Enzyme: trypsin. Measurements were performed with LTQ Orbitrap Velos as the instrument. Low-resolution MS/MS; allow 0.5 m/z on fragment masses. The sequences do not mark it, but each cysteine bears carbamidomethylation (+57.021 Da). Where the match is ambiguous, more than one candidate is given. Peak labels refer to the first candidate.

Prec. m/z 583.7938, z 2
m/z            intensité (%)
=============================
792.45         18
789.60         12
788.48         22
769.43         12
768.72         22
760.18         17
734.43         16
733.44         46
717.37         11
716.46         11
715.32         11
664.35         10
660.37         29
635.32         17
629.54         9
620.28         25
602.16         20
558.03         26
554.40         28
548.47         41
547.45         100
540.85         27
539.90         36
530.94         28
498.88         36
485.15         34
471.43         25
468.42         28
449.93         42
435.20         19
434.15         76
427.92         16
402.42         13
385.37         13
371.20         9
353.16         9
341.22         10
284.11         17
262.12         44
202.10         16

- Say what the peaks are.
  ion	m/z
y2 +SR	262.12
y4 +GD	434.15
y5 +I	547.45
y6 +L	660.37
y7 +Q	788.48
b5	620.28
b6 +I	733.44
b6-H2O	715.32
b6-NH3	716.46
y4 isotope	435.20
y5 isotope	548.47
b6 isotope	734.43
y7 isotope	789.60

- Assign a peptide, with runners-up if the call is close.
  * YSQQLIGDSR - 99%

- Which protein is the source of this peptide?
  Alpha-mannosidase (D5086_0000129290, A0A4U5Q7J0), residues 1074 to 1083 (shared; other genes: 1).

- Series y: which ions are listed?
  y2, y4, y5, y6 and y7.